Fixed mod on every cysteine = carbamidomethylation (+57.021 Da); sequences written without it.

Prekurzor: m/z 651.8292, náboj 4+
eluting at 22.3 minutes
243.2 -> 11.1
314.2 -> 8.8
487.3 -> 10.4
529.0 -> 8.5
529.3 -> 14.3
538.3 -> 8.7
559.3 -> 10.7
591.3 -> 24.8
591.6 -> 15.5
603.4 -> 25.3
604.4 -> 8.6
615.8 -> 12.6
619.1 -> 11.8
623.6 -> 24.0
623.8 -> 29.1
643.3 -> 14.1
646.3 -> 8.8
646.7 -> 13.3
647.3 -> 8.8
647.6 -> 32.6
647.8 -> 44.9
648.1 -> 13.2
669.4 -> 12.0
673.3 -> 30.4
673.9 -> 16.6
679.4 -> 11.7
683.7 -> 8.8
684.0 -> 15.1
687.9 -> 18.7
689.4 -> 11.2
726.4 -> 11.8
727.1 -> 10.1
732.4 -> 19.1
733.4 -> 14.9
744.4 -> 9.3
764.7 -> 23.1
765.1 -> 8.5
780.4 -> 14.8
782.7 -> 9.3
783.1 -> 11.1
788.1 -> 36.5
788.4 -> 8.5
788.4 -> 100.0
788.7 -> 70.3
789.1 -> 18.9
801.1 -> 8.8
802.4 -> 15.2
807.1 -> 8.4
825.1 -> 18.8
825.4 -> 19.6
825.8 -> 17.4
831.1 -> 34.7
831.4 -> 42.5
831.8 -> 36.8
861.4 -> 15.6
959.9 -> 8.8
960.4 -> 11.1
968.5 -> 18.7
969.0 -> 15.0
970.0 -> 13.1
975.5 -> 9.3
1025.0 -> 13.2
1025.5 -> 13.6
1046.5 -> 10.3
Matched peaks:
* 243.2 = b2
* 314.2 = b3
* 603.4 = y4
* 604.4 = y4 13C
* 647.6 = parent-H2O 4+
* 669.4 = b6
* 673.3 = y11 2+
* 687.9 = b12 2+
* 726.4 = b7
* 732.4 = y5
* 744.4 = b13 2+
* 788.4 = y20 3+
* 831.4 = y21 3+
* 861.4 = y6
* 968.5 = y16 2+
* 975.5 = y7
* 1025.0 = y17 2+
* 1046.5 = y8
Possible identities: {"LEANKIGFEEKDIAANEENRKW": 0.99}
Modifications: none
Calculated monoisotopic mass: 2603.2980 Da
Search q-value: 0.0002
Precursor neutral mass: 2603.288 Da

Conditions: Sample species: Homo sapiens. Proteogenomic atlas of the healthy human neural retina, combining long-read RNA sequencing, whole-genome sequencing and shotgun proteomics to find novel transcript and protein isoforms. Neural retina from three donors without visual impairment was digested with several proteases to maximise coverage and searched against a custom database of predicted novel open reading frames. Sample conditions: material: neural retina; clinical group: healthy (no visual impairment). The digesting enzyme was chymotrypsin. Tandem mass spectra were obtained on timsTOF Pro 2. MS2 resolution: low (0.5 m/z tolerance).